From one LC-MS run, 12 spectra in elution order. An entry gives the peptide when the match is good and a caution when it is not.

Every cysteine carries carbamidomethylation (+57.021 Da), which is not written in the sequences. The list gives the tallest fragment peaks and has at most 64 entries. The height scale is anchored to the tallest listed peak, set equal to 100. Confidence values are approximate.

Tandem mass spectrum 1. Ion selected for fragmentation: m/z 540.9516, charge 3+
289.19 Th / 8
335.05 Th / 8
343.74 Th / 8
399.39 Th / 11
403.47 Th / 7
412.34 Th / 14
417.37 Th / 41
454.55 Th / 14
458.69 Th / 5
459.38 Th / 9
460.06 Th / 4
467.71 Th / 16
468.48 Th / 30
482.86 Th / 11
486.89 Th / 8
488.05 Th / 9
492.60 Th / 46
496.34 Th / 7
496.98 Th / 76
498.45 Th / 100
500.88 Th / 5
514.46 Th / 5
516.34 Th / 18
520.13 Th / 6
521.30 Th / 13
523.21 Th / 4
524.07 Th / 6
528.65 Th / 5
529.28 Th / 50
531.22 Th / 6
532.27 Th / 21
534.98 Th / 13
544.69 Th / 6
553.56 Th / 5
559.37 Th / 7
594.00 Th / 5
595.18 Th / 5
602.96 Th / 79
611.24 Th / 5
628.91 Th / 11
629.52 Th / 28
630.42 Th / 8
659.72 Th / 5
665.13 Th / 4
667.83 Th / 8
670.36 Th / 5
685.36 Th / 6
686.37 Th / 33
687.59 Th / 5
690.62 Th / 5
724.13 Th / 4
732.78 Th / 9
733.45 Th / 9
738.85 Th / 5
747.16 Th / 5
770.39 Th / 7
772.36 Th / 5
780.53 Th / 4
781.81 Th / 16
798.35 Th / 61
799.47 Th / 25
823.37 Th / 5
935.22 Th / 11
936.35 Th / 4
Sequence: RPYVPGQHGPN(deam)NRK (moderate) / RPYVPGQHGPNN(deam)RK (very weak)
These differ only in where the modification sits.
Protein: Small ribosomal subunit protein uS4 (rpsD, A0A2T5IR70) | Protein positions: 29-42 | Species: Trichococcus patagoniensis
Ions assigned, assuming the first:
343.74 → y6^2
412.34 → y7^2
417.37 → y3 or b3
459.38 → b8-H2O^2
468.48 → b8^2
492.60 → b13^3
496.98 → b9^2
516.34 → b4
532.27 → y4
534.98 → parent-H2O^3
602.96 → y11^2 or b11^2
629.52 → y5
630.42 → y5 isotope
670.36 → b6
686.37 → y6
732.78 → y13^2
798.35 → b7
799.47 → b7 isotope
823.37 → y7

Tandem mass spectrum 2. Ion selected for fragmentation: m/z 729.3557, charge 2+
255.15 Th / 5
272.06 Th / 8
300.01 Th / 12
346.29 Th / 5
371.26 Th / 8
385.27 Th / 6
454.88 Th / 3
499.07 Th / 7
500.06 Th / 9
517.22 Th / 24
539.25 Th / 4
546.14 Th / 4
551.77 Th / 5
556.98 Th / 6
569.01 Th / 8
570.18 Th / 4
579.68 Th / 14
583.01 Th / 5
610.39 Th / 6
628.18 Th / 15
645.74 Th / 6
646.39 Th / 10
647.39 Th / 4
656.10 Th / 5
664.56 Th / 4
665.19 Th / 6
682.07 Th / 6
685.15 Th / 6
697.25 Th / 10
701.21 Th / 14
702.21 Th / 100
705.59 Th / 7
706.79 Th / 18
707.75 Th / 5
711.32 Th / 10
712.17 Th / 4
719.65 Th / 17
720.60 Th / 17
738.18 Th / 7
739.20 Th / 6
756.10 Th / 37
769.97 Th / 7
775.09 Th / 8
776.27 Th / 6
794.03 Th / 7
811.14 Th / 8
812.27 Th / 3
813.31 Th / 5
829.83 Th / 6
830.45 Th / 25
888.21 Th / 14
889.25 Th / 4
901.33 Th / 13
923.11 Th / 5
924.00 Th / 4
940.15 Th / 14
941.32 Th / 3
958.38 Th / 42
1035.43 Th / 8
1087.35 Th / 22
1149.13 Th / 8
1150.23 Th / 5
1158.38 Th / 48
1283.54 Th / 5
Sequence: WLAEGAQPSDT(fo)VR (weak) / WLAEGAQPS(fo)DTVR (very weak)
These differ only in where the modification sits.
Protein: Small ribosomal subunit protein bS16 (rpsP, A0A2T5IAE5) | Protein positions: 59-71 | Species: Trichococcus patagoniensis
Ions assigned, assuming the first:
272.06 → a2
300.01 → b2
500.06 → b4
539.25 → b5-H2O
579.68 → y11^2
628.18 → b6
685.15 → y6-NH3
702.21 → y6
738.18 → b7-H2O
756.10 → b7
813.31 → y7-NH3
830.45 → y7
901.33 → y8
958.38 → y9
1087.35 → y10
1158.38 → y11
1283.54 → b12

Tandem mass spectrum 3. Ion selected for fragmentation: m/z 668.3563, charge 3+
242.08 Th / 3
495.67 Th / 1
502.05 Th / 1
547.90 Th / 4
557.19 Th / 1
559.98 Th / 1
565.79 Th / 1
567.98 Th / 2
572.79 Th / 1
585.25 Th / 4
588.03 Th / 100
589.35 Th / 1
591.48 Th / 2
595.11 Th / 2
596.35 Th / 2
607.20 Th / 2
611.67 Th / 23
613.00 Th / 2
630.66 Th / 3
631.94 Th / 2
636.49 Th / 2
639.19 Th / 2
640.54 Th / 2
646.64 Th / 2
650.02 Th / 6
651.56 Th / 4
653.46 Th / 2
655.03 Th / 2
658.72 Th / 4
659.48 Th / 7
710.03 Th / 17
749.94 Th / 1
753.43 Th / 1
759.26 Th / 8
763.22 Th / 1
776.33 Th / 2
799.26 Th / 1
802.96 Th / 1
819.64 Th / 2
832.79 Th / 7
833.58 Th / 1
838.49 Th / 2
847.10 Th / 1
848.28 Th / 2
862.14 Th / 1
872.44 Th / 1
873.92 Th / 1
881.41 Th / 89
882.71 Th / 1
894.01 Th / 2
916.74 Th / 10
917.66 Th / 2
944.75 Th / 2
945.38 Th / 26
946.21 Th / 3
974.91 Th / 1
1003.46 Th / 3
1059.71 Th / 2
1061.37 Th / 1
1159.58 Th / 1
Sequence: IGAPFVTGASVEGT(fo)VEKQGK (moderate) / IGAPFVTGAS(fo)VEGTVEKQGK (very weak)
These differ only in where the modification sits.
Protein: Large ribosomal subunit protein bL21 (rplU, A0A2T5IR67) | Protein positions: 48-67 | Species: Trichococcus patagoniensis
Ions assigned, assuming the first:
242.08 → b3
585.25 → b6
588.03 → y17^3
611.67 → y18^3
659.48 → y13^2
710.03 → y14^2
759.26 → y15^2
832.79 → y16^2
881.41 → y17^2
916.74 → y18^2
945.38 → y19^2
1003.46 → y9

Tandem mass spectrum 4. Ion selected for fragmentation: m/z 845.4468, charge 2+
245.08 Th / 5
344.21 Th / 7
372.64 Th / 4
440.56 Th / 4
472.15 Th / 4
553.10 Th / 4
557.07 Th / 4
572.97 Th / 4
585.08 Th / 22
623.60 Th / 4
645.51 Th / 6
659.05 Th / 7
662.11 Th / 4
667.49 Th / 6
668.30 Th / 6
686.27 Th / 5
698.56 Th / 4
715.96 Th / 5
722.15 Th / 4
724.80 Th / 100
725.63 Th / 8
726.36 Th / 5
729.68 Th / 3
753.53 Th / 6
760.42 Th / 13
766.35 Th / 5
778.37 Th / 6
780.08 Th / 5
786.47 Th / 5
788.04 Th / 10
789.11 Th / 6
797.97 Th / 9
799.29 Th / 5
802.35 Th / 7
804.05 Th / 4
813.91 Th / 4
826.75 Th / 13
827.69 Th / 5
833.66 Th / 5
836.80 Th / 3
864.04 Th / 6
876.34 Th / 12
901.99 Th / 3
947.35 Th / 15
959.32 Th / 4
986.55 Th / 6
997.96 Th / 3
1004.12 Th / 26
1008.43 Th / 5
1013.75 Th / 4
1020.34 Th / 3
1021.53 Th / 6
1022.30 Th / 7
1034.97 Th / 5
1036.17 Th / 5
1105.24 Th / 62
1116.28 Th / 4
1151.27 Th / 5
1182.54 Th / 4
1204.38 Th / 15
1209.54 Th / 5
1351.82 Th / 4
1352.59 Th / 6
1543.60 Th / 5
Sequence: IGAPFVTGAS(fo)VEGTVEK (moderate) / IGAPFVTGASVEGT(fo)VEK (very weak)
These differ only in where the modification sits.
Protein: Large ribosomal subunit protein bL21 (rplU, A0A2T5IR67) | Protein positions: 48-64 | Species: Trichococcus patagoniensis
Ions assigned, assuming the first:
553.10 → y11^2
557.07 → a6
585.08 → b6
662.11 → y6
668.30 → b7-H2O
686.27 → b7
724.80 → y14^2
760.42 → y15^2
876.34 → y8
947.35 → y9
1004.12 → y10
1105.24 → y11
1204.38 → y12
1543.60 → b16

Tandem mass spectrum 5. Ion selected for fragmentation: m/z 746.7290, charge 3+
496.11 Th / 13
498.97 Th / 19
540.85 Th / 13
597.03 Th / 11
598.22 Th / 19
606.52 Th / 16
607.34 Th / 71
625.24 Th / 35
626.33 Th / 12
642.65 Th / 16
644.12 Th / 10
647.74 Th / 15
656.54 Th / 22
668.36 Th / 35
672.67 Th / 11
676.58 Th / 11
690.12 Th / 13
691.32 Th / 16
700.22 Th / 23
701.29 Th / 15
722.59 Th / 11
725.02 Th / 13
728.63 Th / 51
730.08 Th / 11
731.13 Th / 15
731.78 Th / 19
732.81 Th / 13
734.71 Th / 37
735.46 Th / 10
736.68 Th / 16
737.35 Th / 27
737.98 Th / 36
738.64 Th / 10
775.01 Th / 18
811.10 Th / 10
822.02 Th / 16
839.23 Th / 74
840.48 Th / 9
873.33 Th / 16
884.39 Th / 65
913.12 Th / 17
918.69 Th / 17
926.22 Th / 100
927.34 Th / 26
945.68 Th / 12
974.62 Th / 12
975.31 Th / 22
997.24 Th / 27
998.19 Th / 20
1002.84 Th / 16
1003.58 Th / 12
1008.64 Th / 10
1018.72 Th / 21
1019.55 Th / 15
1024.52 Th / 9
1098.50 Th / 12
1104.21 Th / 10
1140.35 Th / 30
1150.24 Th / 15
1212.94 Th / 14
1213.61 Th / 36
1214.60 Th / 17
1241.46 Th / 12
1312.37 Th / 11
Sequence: VLDRLASELTDVSTIES(fo)HPK (strong)
Mods: formylation on S17 | Calculated mass: 2237.1539 Da | Precursor error: +5.0 ppm | Matched intensity: 46% | Protein: Translation initiation factor IF-3 (infC, A0A2T5IQY1) | Protein positions: 132-151 | Species: Trichococcus patagoniensis
Ions assigned:
496.11 → y4
597.03 → b5
607.34 → b11^2
625.24 → y5
626.33 → y5 isotope
668.36 → b6
700.22 → b13^2
737.35 → b7-H2O
737.98 → y6
839.23 → y7
884.39 → b8
926.22 → y8
927.34 → y8 isotope
1098.50 → b10
1140.35 → y10
1213.61 → b11
1214.60 → b11 isotope
1241.46 → y11

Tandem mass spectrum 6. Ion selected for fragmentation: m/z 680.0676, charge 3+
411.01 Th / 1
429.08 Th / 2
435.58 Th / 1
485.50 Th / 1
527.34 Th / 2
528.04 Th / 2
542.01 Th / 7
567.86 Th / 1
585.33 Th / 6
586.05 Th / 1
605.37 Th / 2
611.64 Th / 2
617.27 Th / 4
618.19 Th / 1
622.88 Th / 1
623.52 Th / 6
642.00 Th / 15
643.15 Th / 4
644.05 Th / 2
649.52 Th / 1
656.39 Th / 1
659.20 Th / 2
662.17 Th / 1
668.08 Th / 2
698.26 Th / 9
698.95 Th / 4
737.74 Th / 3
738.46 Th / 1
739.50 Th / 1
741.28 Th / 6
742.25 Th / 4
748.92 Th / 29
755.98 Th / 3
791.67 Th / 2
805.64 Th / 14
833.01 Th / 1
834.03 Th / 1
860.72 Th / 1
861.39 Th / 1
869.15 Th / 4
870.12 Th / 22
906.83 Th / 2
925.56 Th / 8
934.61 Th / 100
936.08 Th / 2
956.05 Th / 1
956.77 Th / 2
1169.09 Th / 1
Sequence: AVEELTLIS(fo)GQKPVITLAK (strong)
Mods: formylation on S9 | Calculated mass: 2037.1722 Da | Precursor error: +4.3 ppm | Matched intensity: 71% | Protein: Large ribosomal subunit protein uL5 (rplE, A0A2T5IP92) | Protein positions: 53-71 | Species: Trichococcus patagoniensis
Ions assigned:
429.08 → b4
542.01 → b5
642.00 → y12^2
698.26 → y13^2
741.28 → y7
748.92 → y14^2
755.98 → b7
805.64 → y15^2
870.12 → y16^2
934.61 → y17^2

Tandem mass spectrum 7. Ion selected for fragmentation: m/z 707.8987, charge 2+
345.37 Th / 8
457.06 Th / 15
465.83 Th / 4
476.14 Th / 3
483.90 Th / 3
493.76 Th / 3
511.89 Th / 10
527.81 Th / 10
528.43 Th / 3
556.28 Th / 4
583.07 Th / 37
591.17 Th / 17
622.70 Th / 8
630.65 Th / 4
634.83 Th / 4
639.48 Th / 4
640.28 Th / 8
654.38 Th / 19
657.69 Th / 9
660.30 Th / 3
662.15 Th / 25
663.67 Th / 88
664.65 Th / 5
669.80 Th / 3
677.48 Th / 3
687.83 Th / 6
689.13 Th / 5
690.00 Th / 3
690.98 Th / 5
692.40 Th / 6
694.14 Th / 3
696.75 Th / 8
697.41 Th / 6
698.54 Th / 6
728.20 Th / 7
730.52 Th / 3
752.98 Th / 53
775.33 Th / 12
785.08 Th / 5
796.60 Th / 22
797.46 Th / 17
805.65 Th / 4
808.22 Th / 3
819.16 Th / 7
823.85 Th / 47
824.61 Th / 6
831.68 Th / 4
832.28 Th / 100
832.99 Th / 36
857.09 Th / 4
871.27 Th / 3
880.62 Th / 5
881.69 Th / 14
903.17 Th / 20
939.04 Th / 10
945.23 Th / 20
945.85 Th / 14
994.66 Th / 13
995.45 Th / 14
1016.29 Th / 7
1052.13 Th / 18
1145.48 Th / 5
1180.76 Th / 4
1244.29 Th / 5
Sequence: AVVELAGIADITS(fo)K (weak) / AVVELAGIADIT(fo)SK (very weak)
These differ only in where the modification sits.
Protein: Small ribosomal subunit protein uS5 (rpsE, A0A2T5IP79) | Protein positions: 113-126 | Species: Trichococcus patagoniensis
Ions assigned, assuming the first:
476.14 → y4
511.89 → b5
583.07 → b6
591.17 → y5
622.70 → y12^2
640.28 → b7
662.15 → y6
752.98 → b8
775.33 → y7
832.28 → y8
903.17 → y9
939.04 → b10
1016.29 → y10
1052.13 → b11
1145.48 → y11
1244.29 → y12

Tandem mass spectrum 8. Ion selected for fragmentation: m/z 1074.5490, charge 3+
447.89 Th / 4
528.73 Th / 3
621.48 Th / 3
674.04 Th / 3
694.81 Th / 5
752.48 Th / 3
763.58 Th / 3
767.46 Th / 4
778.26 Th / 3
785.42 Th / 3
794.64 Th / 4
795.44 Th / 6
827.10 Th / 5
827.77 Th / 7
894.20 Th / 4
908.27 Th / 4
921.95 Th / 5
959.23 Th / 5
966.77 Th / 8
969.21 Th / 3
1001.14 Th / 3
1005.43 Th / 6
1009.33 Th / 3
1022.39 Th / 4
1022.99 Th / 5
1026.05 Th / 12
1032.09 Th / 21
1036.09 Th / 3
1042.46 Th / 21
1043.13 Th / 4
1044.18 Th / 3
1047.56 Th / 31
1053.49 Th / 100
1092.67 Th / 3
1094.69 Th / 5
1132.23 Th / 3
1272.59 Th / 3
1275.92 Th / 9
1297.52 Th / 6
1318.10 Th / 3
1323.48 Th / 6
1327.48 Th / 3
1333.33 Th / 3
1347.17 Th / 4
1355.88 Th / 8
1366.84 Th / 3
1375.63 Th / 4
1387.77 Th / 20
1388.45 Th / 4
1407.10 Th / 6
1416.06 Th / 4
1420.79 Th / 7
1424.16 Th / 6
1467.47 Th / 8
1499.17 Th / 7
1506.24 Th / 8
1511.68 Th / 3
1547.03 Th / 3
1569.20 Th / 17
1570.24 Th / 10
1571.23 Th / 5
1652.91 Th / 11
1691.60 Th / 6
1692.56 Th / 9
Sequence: HSSAM(ox)VFQQFNLYPHM(diox)TVLGNLIIGPMK (very weak) / HSSAM(ox)VFQQFNLYPHMTVLGNLIIGPM(diox)K (very weak)
These differ only in where the modification sits.
Ions assigned, assuming the first:
785.42 → b13^2
827.10 → y15^2
1424.16 → b25^2
1652.91 → y15

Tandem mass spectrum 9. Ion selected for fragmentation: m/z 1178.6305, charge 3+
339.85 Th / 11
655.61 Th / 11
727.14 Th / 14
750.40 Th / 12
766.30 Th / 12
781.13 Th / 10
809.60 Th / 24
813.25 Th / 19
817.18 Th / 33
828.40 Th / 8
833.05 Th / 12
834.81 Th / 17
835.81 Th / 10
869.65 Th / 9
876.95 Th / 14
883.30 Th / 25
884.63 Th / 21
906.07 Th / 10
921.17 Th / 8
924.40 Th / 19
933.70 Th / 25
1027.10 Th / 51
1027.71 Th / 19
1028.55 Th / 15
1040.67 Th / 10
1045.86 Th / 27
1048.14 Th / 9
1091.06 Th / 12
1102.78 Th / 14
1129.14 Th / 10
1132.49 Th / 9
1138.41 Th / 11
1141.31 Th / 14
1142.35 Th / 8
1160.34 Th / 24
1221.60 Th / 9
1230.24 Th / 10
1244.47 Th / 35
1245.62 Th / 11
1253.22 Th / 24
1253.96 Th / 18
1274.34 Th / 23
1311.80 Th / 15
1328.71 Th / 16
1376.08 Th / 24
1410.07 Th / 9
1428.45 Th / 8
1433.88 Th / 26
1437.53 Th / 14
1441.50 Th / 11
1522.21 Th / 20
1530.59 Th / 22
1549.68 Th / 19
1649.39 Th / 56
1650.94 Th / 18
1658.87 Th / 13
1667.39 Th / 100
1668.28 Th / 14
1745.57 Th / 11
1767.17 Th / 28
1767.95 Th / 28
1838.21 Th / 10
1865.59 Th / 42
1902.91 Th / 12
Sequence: SVFVIDKEGVLSYSEIVPEIATEPDEAAALAAAK as its M+1 isotope (strong)
Mods: none | Calculated mass: 3531.8236 Da | Matched intensity: 41% | Protein: Thiol peroxidase (Atypical 2-Cys peroxiredoxin) (C8U37_101146, A0A2T5IR83) | Protein positions: 128-161 | Species: Trichococcus patagoniensis
Ions assigned:
924.40 → b17-H2O^2
933.70 → b17^2
1027.10 → y11
1048.14 → y21^2
1102.78 → b20^2
1138.41 → b21^2
1230.24 → y24^2
1244.47 → b23-H2O^2
1253.22 → b23^2
1274.34 → b12
1428.45 → y28-NH3^2
1437.53 → b13
1441.50 → y15
1530.59 → b29^2
1649.39 → b32-H2O^2 or b32-NH3^2
1667.39 → y17
1668.28 → y17 isotope
1865.59 → b17

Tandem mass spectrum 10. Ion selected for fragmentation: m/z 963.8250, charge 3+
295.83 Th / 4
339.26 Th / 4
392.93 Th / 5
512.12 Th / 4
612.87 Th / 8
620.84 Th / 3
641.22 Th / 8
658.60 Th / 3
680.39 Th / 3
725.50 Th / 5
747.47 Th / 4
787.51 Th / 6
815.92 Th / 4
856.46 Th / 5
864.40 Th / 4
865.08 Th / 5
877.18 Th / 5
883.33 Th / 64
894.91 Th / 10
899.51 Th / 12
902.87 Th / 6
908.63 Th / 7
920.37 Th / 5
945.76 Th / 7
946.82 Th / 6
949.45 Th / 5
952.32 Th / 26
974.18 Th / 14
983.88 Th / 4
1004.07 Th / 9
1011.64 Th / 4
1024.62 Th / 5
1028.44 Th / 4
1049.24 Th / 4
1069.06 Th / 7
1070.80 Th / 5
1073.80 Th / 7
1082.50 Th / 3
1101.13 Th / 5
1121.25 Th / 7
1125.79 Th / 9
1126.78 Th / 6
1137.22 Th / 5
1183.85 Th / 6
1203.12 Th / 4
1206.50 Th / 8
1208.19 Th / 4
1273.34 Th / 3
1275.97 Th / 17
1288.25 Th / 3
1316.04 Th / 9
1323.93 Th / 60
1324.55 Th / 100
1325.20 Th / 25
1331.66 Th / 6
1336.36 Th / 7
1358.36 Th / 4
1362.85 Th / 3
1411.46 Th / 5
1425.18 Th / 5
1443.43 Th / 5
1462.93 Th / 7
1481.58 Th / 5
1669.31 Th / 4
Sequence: QLPALDDEFAKDVDEEVASLDELKAK as its M+1 isotope (strong)
Mods: none | Calculated mass: 2887.4339 Da | Matched intensity: 44% | Protein: Trigger factor (tig, A0A2T5ILQ5) | Protein positions: 245-270 | Species: Trichococcus patagoniensis
Ions assigned:
339.26 → b3
864.40 → b8-H2O
883.33 → y24^3
894.91 → y16^2
899.51 → b16-H2O^2
908.63 → b16^2
1004.07 → y18^2
1073.80 → y10
1082.50 → b10-H2O
1125.79 → y20^2
1183.85 → y21^2
1275.97 → y23^2
1316.04 → y24-NH3^2
1324.55 → y24^2
1331.66 → y12
1336.36 → b24^2

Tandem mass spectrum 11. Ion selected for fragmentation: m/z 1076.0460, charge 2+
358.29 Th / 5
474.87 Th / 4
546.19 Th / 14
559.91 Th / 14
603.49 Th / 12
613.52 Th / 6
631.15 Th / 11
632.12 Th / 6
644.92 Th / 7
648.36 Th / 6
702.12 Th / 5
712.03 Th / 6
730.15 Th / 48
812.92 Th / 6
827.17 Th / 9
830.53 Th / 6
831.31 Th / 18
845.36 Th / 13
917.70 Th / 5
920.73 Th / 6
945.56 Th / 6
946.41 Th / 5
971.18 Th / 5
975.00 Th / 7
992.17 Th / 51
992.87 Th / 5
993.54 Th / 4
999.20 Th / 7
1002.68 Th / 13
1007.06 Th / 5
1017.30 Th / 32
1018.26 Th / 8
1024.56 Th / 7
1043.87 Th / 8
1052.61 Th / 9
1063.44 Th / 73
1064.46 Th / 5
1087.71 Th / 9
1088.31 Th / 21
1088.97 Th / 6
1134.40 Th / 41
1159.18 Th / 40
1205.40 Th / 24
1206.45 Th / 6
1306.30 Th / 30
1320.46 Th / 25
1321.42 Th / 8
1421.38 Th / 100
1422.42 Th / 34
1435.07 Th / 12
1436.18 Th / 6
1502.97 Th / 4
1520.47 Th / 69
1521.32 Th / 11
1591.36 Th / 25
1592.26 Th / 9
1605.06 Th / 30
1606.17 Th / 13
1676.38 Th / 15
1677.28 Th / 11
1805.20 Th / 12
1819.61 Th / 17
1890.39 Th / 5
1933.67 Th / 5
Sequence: M(ox)LADLAVTDAAAFT(fo)AVAEQAK (strong)
Mods: oxidation on M1 and formylation on T14 | Calculated mass: 2150.0565 Da | Precursor error: +9.7 ppm | Matched intensity: 81% | Protein: Large ribosomal subunit protein bL20 (rplT, A0A2T5IQY7) | Protein positions: 94-114 | Species: Trichococcus patagoniensis
Ions assigned:
474.87 → y4
546.19 → y5
559.91 → b5
603.49 → y12^2
631.15 → b6
632.12 → b6 isotope
644.92 → y6
702.12 → a7
712.03 → b7-H2O
730.15 → b7
827.17 → y8-H2O
831.31 → b8
845.36 → y8
992.17 → y9
999.20 → b10-H2O
1002.68 → y20^2
1017.30 → b10
1018.26 → b10 isotope
1063.44 → y10
1064.46 → y10 isotope
1088.31 → b11
1134.40 → y11
1159.18 → b12
1205.40 → y12
1206.45 → y12 isotope
1306.30 → b13
1320.46 → y13
1321.42 → y13 isotope
1421.38 → y14
1422.42 → y14 isotope
1520.47 → y15
1521.32 → y15 isotope
1591.36 → y16
1592.26 → y16 isotope
1676.38 → b17
1677.28 → b17 isotope
1819.61 → y18
1933.67 → b19

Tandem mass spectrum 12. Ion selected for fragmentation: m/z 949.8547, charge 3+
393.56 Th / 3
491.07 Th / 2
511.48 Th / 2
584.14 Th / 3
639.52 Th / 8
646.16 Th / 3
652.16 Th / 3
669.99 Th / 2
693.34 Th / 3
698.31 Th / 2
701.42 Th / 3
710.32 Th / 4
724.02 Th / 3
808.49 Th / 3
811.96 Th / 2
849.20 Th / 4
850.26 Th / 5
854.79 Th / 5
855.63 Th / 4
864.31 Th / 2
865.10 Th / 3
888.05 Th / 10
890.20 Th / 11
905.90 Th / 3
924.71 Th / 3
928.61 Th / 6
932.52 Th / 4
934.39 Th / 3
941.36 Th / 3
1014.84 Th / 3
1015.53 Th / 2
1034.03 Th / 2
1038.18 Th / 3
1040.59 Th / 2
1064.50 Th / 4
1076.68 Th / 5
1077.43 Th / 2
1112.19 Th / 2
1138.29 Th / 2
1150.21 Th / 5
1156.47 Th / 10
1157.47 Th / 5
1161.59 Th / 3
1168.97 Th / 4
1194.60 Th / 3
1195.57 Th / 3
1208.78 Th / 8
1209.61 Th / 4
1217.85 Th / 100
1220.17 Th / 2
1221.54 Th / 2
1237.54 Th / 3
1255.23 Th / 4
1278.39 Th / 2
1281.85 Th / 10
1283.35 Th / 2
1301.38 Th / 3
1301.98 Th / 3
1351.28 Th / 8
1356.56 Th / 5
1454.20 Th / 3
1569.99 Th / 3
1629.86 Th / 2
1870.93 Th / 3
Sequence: SVVKPANPAILGMVNTVSHLVTS(fo)EEVK (weak) / SVVKPANPAILGMVNTVSHLVT(fo)SEEVK (very weak)
These differ only in where the modification sits.
Protein: Large ribosomal subunit protein uL30 (rpmD, A0A2T5IP65) | Protein positions: 34-60 | Species: Trichococcus patagoniensis
Ions assigned, assuming the first:
639.52 → b19^3 or b13^2
864.31 → b9
888.05 → y25^3
890.20 → b18^2
932.52 → y8
1064.50 → b21^2
1076.68 → y20^2
1156.47 → y10
1157.47 → y10 isotope
1168.97 → y22^2
1217.85 → y23^2
1281.85 → y24^2
1351.28 → b26^2
1356.56 → y12
1870.93 → y17

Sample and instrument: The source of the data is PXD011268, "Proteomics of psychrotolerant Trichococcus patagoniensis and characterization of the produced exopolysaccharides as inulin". The biological source of the sample is Trichococcus patagoniensis. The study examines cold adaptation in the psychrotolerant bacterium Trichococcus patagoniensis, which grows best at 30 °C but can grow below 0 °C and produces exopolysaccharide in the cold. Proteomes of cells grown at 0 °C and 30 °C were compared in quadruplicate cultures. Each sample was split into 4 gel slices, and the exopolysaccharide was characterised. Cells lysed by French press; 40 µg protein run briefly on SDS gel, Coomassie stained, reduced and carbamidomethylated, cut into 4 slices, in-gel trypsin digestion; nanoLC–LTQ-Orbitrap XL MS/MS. Conditions of this sample: strain: DSM 18806T; material: cells; treatment: growth at 0 °C; extract: French press lysate, in-gel tryptic digest; fraction: gel slice d. The digestion used trypsin. Fragmentation type: CID. Fragment m/z values are accurate only to about 0.5.